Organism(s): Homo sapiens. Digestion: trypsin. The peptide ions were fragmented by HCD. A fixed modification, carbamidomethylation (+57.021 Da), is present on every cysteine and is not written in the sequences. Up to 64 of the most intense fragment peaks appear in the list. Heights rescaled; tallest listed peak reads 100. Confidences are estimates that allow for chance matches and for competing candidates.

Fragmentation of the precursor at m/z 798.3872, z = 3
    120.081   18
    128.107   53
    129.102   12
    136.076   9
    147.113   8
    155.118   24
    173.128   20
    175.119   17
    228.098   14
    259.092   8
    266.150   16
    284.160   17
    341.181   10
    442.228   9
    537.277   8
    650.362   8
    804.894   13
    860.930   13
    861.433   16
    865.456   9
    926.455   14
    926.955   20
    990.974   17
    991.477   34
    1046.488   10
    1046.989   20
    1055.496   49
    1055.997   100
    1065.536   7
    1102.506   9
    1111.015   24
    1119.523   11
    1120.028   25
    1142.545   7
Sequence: [+42.0106]-LQEEMLQREEAENTLQSFR
Confidence: 99%
Precursor mass error: +2.9 ppm
Source protein: Vimentin (VIM, P08670)
Taxon: Homo sapiens
Measured neutral mass: 2392.140 Da
Residues whose order the peaks leave open: L6-E10, A11-E12, N13-T14, Q16-F18
Interpreted peaks: y1 175.119, y4 537.277, y5 650.362, y7 865.456, y9 1065.536, y14²⁺ 860.930, y15²⁺ 926.455, y16²⁺ 990.974, y17²⁺ 1055.496, y18²⁺ 1119.523, b2 284.160, y17-H2O²⁺ 1046.488, y17-NH3²⁺ 1046.989, y18-NH3²⁺ 1111.015, b2-H2O 266.150, a1 128.107, int. EE 259.092, imm F 120.081, y14²⁺ iso1 861.433, y15²⁺ iso1 926.955, y16²⁺ iso1 991.477, y17²⁺ iso1 1055.997, y18²⁺ iso1 1120.028